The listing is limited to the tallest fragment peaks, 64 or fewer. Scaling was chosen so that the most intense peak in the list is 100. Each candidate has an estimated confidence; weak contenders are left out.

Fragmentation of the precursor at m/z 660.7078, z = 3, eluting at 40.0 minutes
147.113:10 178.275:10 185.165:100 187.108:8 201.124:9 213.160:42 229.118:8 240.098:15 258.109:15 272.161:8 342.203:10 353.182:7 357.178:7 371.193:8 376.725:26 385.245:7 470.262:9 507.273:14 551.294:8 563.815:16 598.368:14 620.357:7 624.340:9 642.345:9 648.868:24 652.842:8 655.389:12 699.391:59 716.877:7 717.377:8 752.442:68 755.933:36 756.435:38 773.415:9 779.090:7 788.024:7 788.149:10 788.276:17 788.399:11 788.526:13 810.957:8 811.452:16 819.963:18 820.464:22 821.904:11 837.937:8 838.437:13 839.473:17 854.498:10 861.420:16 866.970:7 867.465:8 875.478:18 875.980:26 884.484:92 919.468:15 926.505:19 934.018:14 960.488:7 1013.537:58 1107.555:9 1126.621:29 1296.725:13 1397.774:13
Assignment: LVEQLTGLISSSPGPPTRK (prob. 0.99)
Elemental formula: C87H150N24O28
Monoisotopic mass: 1979.1051 Da
Error: -1.8 ppm
Bond coverage: 15 of 18
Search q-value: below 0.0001
Peaks accounted for: 185.17 -> a2, 884.48 -> y17(2+), 752.44 -> y7, 699.39 -> y14(2+), 1013.54 -> y10, 213.16 -> b2, 756.44 -> y15(2+)+i, 755.93 -> y15(2+), 1126.62 -> y11, 875.98 -> y17-H2O(2+)+i, 376.73 -> y7(2+), 648.87 -> y13(2+), 820.46 -> y16(2+)+i, 926.51 -> y9, 819.96 -> y16(2+), 875.48 -> y17-H2O(2+), 839.47 -> y8, 811.45 -> y16-NH3(2+), 563.82 -> y11(2+), 258.11 -> internal-EQ, 240.10 -> internal-EQ-H2O, 598.37 -> y5, 934.02 -> y18(2+), 507.27 -> y10(2+), 1296.73 -> y13, 1397.77 -> y14, 655.39 -> y6, 854.50 -> b8, 147.11 -> y1, 342.20 -> b3, 201.12 -> internal-IS, 470.26 -> b4, 810.96 -> y16-H2O(2+), 371.19 -> internal-EQL, 272.16 -> internal-LTG, 229.12 -> internal-VE, 357.18 -> internal-VEQ, 620.36 -> y12(2+), 353.18 -> internal-GPPT, 385.25 -> internal-LTGL

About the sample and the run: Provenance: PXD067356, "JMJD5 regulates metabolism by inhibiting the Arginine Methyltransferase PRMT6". Species listed for the study: Homo sapiens and Mus musculus. PAC digest on HILIC beads (KingFisher) with trypsin; nanoLC on 25 cm Aurora C18 column, 70 min gradient; Orbitrap Fusion Lumos, DIA mode (45 windows). Recorded for this sample: genotype: JMJD5 catalytically dead mutant. Protease: trypsin. Instrument: Orbitrap Fusion Lumos (fragmentation by HCD).